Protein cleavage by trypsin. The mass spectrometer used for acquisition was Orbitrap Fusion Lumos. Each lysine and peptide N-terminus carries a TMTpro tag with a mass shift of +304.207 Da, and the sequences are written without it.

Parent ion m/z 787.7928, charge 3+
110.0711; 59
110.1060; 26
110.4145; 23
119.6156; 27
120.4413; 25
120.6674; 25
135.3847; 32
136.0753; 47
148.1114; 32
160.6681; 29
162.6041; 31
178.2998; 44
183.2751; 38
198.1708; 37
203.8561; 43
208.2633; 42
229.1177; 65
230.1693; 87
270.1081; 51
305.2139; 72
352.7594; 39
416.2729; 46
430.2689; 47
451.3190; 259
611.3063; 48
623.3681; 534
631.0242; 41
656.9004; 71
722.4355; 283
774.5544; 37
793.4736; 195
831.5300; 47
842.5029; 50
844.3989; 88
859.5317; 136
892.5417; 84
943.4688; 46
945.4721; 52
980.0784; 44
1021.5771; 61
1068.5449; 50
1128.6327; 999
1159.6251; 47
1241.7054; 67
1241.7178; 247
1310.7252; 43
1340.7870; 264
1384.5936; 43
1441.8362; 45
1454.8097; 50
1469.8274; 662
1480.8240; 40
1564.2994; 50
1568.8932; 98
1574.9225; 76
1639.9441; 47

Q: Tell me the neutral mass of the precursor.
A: With 1.00728 as the proton mass, (m/z − 1.00728) × 3 = 2360.357 Da.

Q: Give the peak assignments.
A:
y1 +K: 451.3190
y3 +GD: 623.3681
y4 +V: 722.4355
y5 +A: 793.4736
y6 +V: 892.5417
y7 +E: 1021.5771
b5: 859.5317
b5^2+: 430.2689
b8 +PGD: 1128.6327
b9 +I: 1241.7178
b10 +V: 1340.7870
b11 +E: 1469.8274
b12 +V: 1568.8932
b13 +A: 1639.9441
b5-NH3: 842.5029
a11: 1441.8362
internal DI: 229.1177
internal PGD: 270.1081
internal PGDIVE: 611.3063
tag ion: 305.2139

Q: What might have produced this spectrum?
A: ARDIVPGDIVEVAVGDK (confidence 99%)

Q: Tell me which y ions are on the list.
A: y1, y3, y4, y5, y6 and y7.

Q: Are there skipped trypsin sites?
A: Number missed: 1, directly after R2.

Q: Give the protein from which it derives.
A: Sarcoplasmic/endoplasmic reticulum calcium ATPase 1 (Atp2a1, Q8R429), residues 142 to 158 (other genes whose proteins hold it: 1).

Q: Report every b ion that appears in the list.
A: b5, b8, b9, b10, b11, b12 and b13.